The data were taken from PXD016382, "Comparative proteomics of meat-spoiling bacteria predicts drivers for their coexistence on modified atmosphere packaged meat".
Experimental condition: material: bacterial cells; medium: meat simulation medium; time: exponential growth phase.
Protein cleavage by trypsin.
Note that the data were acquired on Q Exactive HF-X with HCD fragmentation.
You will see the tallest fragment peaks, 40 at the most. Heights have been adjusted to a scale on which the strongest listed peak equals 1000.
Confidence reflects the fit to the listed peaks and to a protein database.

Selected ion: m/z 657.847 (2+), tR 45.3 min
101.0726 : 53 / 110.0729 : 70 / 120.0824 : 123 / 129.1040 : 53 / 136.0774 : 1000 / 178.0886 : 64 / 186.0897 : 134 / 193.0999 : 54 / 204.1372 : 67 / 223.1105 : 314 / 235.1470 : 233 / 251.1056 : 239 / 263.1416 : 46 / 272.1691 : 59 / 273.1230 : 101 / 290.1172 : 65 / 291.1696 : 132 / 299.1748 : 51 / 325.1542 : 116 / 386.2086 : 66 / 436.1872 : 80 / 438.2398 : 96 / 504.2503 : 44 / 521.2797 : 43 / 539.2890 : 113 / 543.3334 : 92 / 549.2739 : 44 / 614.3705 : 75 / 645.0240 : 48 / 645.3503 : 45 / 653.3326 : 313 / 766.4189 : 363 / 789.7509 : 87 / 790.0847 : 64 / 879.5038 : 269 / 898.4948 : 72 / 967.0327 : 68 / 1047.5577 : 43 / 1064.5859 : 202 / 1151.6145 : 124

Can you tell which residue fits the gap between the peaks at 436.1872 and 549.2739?
Gap 113.0867: leucine or isoleucine (L/I), residue mass 113.0841.

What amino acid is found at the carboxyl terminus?
The residue is lysine (K).

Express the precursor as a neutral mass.
M = (m/z − 1.00728) × 2 = 1313.679 Da.

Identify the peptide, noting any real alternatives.
YSGQLINTFSGK (99%)

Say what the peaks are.
101.0726 → imm(Q)
120.0824 → imm(F)
129.1040 → y1-H2O
136.0774 → imm(Y)
186.0897 → internal-GQ
204.1372 → y2
223.1105 → a2
251.1056 → b2
273.1230 → internal-SGQ
290.1172 → b3-H2O
291.1696 → y3
299.1748 → internal-GQL
386.2086 → internal-SGQL
436.1872 → b4
438.2398 → y4
521.2797 → y5-H2O
539.2890 → y5
549.2739 → b5
653.3326 → y6
766.4189 → y7
879.5038 → y8
1047.5577 → y10-NH3
1064.5859 → y10
1151.6145 → y11

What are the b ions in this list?
b2, b4 and b5.

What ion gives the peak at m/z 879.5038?
The ion at m/z 879.5038 is y8, corresponding to the last 8 residues (LINTFSGK), charge 1+.

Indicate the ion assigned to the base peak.
The identity of the m/z 136.0774 peak is imm(Y): the immonium ion of tyrosine.